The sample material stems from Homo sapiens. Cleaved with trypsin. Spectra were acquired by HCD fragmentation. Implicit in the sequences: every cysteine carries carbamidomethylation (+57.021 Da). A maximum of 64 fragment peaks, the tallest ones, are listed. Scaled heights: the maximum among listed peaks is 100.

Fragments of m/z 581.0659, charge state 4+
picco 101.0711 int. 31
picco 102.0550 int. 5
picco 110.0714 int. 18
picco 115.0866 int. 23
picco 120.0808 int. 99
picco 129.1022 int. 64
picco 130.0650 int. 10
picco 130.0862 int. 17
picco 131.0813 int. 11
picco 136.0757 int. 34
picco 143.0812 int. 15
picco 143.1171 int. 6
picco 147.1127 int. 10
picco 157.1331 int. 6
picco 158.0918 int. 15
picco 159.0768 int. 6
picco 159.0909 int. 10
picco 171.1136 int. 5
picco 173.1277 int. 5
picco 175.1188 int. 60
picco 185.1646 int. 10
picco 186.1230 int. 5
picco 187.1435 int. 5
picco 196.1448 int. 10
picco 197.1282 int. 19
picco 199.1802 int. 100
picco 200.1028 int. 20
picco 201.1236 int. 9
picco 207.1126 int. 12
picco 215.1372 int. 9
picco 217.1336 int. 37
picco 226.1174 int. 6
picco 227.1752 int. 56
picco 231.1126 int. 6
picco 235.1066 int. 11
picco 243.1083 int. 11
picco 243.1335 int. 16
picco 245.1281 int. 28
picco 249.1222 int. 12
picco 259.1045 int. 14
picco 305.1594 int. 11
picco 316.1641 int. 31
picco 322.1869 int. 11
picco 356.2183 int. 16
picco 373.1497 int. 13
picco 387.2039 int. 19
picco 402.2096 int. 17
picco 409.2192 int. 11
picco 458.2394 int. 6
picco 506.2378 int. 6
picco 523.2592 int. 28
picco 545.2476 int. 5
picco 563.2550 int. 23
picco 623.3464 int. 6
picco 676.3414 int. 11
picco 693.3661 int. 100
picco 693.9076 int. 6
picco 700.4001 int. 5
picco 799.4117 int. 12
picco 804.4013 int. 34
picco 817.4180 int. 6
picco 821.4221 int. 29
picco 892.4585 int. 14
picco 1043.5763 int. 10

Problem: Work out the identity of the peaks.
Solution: [(175.1188, "y1"), (322.1869, "y2"), (409.2192, "y3"), (523.2592, "y4"), (693.3661, "y6"), (821.4221, "y7"), (892.4585, "y8"), (227.1752, "b2"), (356.2183, "b3"), (1043.5763, "b9"), (158.0918, "y1-NH3"), (305.1594, "y2-NH3"), (506.2378, "y4-NH3"), (563.2550, "y5-NH3"), (676.3414, "y6-NH3"), (804.4013, "y7-NH3"), (402.2096, "y7-H2O(2+)"), (199.1802, "a2"), (115.0866, "int AA-CO"), (143.0812, "int AA"), (143.1171, "int IG-CO"), (171.1136, "int IG"), (186.1230, "int GK"), (200.1028, "int AQ"), (207.1126, "int SF-CO"), (215.1372, "int LE-CO"), (217.1336, "int PF-CO"), (235.1066, "int SF"), (243.1083, "int NQ"), (243.1335, "int LE"), (245.1281, "int PF"), (259.1045, "int GNS"), (316.1641, "int PFA"), (387.2039, "int PFAA"), (458.2394, "int PFAAA"), (101.0711, "immonium Q"), (102.0550, "immonium E"), (120.0808, "immonium F")]

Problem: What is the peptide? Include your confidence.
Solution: {"LLEFNQGKLPFAAAQIGNSFR": 0.99}

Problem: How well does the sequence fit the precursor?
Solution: The theoretical m/z is 581.0655, which gives an error of +0.7 ppm.

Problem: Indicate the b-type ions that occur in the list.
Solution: b2, b3 and b9.